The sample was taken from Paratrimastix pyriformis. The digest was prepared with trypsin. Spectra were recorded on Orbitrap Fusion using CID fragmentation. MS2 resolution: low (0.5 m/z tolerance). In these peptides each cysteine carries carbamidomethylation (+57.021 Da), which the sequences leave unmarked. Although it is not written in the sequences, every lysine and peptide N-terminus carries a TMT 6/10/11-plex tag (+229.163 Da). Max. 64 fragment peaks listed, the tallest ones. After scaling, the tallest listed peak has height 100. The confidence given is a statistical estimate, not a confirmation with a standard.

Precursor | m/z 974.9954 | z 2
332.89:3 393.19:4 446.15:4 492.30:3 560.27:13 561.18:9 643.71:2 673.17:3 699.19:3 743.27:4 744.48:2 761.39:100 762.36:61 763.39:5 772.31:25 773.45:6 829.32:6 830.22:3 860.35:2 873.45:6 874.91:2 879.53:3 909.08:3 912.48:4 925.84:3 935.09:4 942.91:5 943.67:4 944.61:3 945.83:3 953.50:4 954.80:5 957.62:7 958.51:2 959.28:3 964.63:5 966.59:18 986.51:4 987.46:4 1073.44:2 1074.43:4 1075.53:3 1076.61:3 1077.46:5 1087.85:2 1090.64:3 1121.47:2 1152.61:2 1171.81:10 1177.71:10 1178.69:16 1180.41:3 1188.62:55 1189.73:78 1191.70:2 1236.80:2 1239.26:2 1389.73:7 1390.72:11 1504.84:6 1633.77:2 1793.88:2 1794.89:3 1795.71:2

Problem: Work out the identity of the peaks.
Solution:
393.19,y3 +FAR
492.30,y4 +V
761.39,y7 +PTA
1076.61,y10 +LSD
1177.71,y11 +T
1389.73,y13 +PD
446.15,b2 +SE
560.27,b3 +N
772.31,b5 +PD
873.45,b6 +T
986.51,b7 +L
1073.44,b8 +S
1188.62,b9 +D
762.36,y7 iso1
773.45,b5 iso1

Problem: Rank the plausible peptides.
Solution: SENPDTLSDPTAVFAR
Assignment confidence: confident, 99%
Also possible: nothing close